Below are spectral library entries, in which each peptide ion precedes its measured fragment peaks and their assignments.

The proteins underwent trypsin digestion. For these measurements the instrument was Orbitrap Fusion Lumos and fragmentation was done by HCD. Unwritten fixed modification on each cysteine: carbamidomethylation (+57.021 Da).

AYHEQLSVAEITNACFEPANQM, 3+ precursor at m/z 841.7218
-----
1. 120.0812 : 0.325 [imm(F)]
2. 133.0434 : 0.116 [imm(C(cam))]
3. 136.0761 : 0.253 [imm(Y)]
4. 141.1027 : 0.139 [int. PA-CO]
5. 150.0589 : 0.122 [y1]
6. 159.0921 : 0.149
7. 169.0976 : 0.205 [int. PA]
8. 173.0925 : 0.183 [int. AE-CO]
9. 175.1195 : 0.105
10. 186.0877 : 0.131 [int. NA]
11. 197.1290 : 0.104 [int. IT-H2O]
12. 201.0875 : 0.200 [int. AE]
13. 215.1395 : 0.133 [int. IT]
14. 216.0984 : 0.162 [int. TN]
15. 226.0828 : 0.103
16. 232.0757 : 0.355 [int. AC]
17. 233.1655 : 0.173
18. 243.1095 : 0.265 [int. NQ]
19. 260.1071 : 0.333 [y2-H2O]
20. 261.0913 : 0.208 [y2-NH3]
21. 277.1191 : 0.127 [int. FE]
22. 278.1175 : 0.160 [y2]
23. 280.1121 : 0.125 [int. CF-CO]
24. 283.1409 : 0.431 [int. PAN]
25. 287.1357 : 0.174 [int. TNA]
26. 300.1696 : 0.139
27. 304.1624 : 0.215
28. 308.1071 : 0.135 [int. CF]
29. 316.1303 : 0.241
30. 327.1472 : 0.118
31. 357.1231 : 0.189
32. 372.1674 : 0.226 [b3]
33. 375.1345 : 0.161 [y3-NH3]
34. 376.1876 : 0.302
35. 392.1615 : 0.108 [y3]
36. 394.1737 : 0.152
37. 411.1999 : 0.393 [int. PANQ]
38. 412.1801 : 0.103
39. 418.1567 : 0.161
40. 429.2137 : 0.124
41. 437.1497 : 0.194 [int. CFE]
42. 476.1618 : 0.100
43. 501.2110 : 0.220 [b4]
44. 543.2244 : 0.431 [y5-NH3]
45. 547.1985 : 0.210
46. 560.2512 : 0.721 [y5]
47. 564.7711 : 0.114 [b10 2+]
48. 629.2700 : 0.372 [b5]
49. 671.8369 : 0.098 [b12 2+]
50. 742.3539 : 0.510 [b6]
51. 763.3235 : 0.174
52. 764.3887 : 0.115
53. 764.8787 : 0.107
54. 811.3755 : 0.305 [b7-H2O]
55. 829.3863 : 0.359 [b7]
56. 910.4442 : 0.566 [b8-H2O]
57. 928.4552 : 0.356 [b8]
58. 949.4037 : 0.244
59. 999.4924 : 0.617 [b9]
60. 1064.4285 : 0.249
61. 1128.5350 : 1.000 [b10]
62. 1192.4896 : 0.169
63. 1241.6208 : 0.207 [b11]
64. 1420.6016 : 0.130
-----
Assignment confidence: 0.99